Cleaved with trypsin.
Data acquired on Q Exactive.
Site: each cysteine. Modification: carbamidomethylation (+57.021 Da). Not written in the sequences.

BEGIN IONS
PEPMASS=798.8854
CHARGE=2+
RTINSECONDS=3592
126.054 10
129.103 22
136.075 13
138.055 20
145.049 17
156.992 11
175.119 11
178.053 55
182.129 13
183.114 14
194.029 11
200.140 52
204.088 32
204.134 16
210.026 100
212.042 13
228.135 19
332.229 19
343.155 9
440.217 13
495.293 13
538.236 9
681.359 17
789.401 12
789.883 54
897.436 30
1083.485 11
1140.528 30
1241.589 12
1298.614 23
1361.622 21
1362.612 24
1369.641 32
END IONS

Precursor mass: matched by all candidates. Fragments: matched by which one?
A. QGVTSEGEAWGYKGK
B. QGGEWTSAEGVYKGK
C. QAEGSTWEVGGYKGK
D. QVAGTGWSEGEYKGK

D - QVAGTGWSEGEYKGK.

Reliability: 99%
Peaks accounted for: 129.103 is y1-H2O | 136.075 is imm Y | 200.140 is a2 | 204.134 is y2 | 228.135 is b2 | 332.229 is y3 | 440.217 is b5-NH3 | 495.293 is y4 | 681.359 is y6 | 789.883 is precursor-H2O++ | 897.436 is y8 | 1140.528 is y10 | 1241.589 is y11 | 1298.614 is y12 | 1369.641 is y13